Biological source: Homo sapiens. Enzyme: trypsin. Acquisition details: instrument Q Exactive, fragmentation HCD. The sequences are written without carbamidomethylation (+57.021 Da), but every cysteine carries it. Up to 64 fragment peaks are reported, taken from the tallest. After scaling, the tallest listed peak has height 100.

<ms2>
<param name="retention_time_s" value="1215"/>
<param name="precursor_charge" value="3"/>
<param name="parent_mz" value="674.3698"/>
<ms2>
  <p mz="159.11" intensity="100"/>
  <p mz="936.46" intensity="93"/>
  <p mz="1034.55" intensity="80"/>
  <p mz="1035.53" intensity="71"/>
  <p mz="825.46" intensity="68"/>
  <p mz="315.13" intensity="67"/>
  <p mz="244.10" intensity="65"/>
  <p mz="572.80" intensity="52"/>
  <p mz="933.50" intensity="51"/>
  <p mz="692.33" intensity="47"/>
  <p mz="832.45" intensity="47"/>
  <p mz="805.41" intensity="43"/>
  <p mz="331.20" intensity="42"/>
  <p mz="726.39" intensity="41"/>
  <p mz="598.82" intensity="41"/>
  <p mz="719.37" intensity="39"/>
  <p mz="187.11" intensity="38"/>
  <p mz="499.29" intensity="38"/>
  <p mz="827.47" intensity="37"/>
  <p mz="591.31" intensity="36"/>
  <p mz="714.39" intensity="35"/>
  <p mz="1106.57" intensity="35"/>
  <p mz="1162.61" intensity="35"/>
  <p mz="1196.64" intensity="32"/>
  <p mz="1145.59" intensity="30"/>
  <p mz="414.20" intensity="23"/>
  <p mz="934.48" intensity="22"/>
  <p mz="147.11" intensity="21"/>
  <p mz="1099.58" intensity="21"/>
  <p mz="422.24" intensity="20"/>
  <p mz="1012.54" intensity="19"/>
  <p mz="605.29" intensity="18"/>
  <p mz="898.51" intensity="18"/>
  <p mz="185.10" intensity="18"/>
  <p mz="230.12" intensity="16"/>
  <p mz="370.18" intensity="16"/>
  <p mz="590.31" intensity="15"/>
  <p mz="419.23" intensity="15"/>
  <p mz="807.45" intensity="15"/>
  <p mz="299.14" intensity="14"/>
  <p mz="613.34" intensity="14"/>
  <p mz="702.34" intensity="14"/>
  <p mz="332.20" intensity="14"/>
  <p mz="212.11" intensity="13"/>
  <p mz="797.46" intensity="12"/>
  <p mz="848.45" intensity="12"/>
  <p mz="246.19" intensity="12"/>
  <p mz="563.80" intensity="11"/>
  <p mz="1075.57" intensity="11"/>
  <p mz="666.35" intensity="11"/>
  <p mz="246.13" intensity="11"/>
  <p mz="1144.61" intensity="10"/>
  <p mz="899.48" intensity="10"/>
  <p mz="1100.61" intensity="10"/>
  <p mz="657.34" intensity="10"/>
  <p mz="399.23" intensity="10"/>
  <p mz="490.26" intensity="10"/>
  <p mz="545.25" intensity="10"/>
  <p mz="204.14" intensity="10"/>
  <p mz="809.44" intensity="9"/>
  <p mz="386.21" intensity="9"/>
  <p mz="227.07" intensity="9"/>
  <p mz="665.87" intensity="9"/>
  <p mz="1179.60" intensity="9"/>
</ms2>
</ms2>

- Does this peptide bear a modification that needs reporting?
  None to report.

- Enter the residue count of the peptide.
  A total of 21 residues.

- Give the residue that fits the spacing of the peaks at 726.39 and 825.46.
  The step is 99.07; valine (V) has residue mass 99.07 and matches it.

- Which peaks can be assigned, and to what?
  147.11: y1, 331.20: y3, 499.29: y5, 613.34: y6, 714.39: y7, 827.47: y8, 898.51: y9, 1012.54: y10, 1099.58: y11, 1196.64: y12, 598.82: y12++, 809.44: y17++, 726.39: b8, 825.46: b9, 1179.60: y12-NH3, 590.31: y12-NH3++, 386.21: b4-H2O, 807.45: b9-H2O, 1106.57: b12-NH3, 797.46: a9, 370.18: PSNA internal, 422.24: PPGAV internal

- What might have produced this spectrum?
  TSSKPPGAVPSNALTNPAPSK
How sure: 99%

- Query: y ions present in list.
  y1, y3, y5, y6, y7, y8, y9, y10, y11, y12 and y17.